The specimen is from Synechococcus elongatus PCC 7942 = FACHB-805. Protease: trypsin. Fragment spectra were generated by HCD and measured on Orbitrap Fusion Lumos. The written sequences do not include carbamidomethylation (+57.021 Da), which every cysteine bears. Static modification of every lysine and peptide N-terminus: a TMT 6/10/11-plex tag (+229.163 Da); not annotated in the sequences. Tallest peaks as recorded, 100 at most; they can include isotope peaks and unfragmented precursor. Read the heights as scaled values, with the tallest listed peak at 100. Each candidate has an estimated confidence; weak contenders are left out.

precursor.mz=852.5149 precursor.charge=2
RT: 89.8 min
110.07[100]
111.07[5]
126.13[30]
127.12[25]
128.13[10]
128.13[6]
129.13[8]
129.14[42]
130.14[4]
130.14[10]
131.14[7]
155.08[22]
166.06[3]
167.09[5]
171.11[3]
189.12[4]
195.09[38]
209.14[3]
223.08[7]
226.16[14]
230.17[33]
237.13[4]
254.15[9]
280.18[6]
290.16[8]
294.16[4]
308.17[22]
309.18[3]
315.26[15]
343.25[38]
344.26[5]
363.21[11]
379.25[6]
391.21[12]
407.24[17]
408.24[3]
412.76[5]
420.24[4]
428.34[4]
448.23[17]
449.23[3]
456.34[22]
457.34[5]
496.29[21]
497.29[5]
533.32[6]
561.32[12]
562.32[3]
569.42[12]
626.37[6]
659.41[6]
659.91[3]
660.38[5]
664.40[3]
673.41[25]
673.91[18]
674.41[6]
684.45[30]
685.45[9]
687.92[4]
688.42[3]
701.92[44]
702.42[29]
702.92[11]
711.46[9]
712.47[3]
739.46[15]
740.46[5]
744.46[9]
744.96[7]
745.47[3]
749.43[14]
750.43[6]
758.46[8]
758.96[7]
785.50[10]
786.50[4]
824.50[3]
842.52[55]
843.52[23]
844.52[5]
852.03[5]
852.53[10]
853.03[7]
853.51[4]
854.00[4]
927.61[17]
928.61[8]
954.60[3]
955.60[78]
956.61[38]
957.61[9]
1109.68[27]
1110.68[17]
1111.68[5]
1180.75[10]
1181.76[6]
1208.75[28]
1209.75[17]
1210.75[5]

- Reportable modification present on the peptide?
  None.

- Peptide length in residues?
  It has 15 residues.

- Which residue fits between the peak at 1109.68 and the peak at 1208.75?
  Peak-to-peak difference 99.07; matches valine (V), residue mass 99.07.

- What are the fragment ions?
  189.12	y2
496.29	y5
749.43	y8
343.25	b1
456.34	b2
569.42	b3
684.45	b4
785.50	b5
842.52	b6
955.60	b7
1109.68	b9
1208.75	b10
673.41	b11++
701.92	b12++
758.46	b13++
171.11	y2-H2O
664.40	b11-H2O++
315.26	a1
428.34	a2
927.61	a7
1180.75	a10
155.08	internal-PG
167.09	internal-HG-CO
195.09	internal-HG
209.14	internal-VH-CO
237.13	internal-VH
254.15	internal-PGV
294.16	internal-GVH
308.17	internal-HGL
391.21	internal-PGVH
407.24	internal-VHGL
448.23	internal-PGVHG
561.32	internal-PGVHGL
110.07	imm(H)
230.17	whole tag
126.13	reporter
127.12	reporter
128.13	reporter
128.13	reporter
129.13	reporter
129.14	reporter
130.14	reporter
130.14	reporter
131.14	reporter
111.07	imm(H) iso1
309.18	internal-HGL iso1
344.26	b1 iso1
408.24	internal-VHGL iso1
449.23	internal-PGVHG iso1
457.34	b2 iso1
497.29	y5 iso1
562.32	internal-PGVHGL iso1
673.91	b11++ iso1
674.41	b11++ iso2
685.45	b4 iso1
702.42	b12++ iso1
702.92	b12++ iso2
750.43	y8 iso1
758.96	b13++ iso1
786.50	b5 iso1
843.52	b6 iso1
844.52	b6 iso2
928.61	a7 iso1
956.61	b7 iso1
957.61	b7 iso2
1110.68	b9 iso1
1111.68	b9 iso2
1181.76	a10 iso1
1209.75	b10 iso1
1210.75	b10 iso2

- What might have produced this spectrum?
  LILDTGLPGVHGLVA
Match probability: 0.99
Not ruled out: none in contention